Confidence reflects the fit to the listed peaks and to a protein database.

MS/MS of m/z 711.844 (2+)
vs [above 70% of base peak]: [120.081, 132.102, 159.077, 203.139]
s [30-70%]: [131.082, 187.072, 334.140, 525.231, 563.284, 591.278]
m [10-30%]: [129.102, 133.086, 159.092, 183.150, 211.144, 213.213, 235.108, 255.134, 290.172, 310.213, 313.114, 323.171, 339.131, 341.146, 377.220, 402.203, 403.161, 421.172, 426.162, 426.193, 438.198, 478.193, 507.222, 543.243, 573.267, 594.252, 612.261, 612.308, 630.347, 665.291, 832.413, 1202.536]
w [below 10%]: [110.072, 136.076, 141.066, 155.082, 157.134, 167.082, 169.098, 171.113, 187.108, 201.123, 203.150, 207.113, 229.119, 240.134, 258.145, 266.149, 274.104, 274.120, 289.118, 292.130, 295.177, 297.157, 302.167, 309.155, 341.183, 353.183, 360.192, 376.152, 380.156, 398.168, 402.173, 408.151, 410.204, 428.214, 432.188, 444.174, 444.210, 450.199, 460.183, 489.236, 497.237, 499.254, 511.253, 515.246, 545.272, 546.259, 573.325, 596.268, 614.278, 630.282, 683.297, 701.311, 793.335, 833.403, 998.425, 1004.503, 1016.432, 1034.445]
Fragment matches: 120.08 imm. F, 132.10 y1, 155.08 int(GP), 159.08 a2, 169.10 int(SV-H2O), 171.11 int(GI), 187.07 b2, 187.11 int(SV), 201.12 int(IS), 203.14 y2, 207.11 int(FS-CO), 235.11 int(FS), 240.13 int(SGI-H2O), 258.15 int(SGI), 274.12 int(FSG-H2O), 290.17 y3, 292.13 int(FSG), 334.14 b3, 341.18 int(GPSV), 403.16 b4-H2O, 421.17 b4, 450.20 a5, 460.18 b5-H2O, 478.19 b5, 563.28 a6, 573.27 b6-H2O, 573.33 y6, 591.28 b6, 630.35 y7, 793.34 b8, 832.41 y9, 1016.43 b11-H2O, 1034.45 b11, 1202.54 b13-H2O
Possible identities:
1) GEFSGISDGPSVSAL: 99%
Molecular formula: C61H95N15O24
Calculated monoisotopic mass: 1421.6674 Da
Explained intensity: 52%
Bond coverage: 11 of 14

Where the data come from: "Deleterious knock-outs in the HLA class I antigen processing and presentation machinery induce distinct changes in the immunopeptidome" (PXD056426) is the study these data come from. Organism of origin: Homo sapiens. Experimental condition: strain: HAP1; material: cultured cells; extract: HLA class I immunopeptides (W6/32 immunoprecipitation). Digestion: none; peptides measured without protease treatment. The fragmentation method was HCD, and the measurements were made on Q Exactive HF.